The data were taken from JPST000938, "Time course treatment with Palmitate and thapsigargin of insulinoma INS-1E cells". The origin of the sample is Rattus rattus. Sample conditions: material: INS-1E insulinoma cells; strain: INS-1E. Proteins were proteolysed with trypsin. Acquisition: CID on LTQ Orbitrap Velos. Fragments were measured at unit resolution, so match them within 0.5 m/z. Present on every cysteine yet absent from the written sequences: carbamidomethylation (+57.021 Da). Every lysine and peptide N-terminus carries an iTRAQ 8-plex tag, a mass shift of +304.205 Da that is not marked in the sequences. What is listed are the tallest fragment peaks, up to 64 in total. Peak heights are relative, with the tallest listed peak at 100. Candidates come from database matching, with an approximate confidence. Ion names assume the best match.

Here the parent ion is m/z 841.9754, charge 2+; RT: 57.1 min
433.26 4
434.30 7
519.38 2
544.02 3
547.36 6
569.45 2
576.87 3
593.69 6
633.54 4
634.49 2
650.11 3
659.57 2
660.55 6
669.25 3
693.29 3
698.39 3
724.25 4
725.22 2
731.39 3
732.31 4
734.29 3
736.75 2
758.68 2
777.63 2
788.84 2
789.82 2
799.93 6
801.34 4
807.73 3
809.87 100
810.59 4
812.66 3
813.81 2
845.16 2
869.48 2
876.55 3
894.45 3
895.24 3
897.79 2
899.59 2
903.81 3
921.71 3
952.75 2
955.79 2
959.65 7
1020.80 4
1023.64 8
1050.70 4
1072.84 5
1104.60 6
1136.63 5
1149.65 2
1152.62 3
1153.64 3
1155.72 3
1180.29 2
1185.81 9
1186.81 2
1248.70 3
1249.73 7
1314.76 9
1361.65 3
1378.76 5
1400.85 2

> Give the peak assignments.
ion	m/z
y5	633.54
y7	876.55
y8	1023.64
y9	1136.63
y10	1249.73
b1	434.30
b2	547.36
b3	660.55
b5	921.71
b6	1050.70
b7	1149.65
b8	1248.70
a2	519.38

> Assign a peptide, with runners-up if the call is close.
ELLFNEVVIM(ox)R
P(correct): 0.99
Other candidates: n/a

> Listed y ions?
y5, y7, y8, y9 and y10.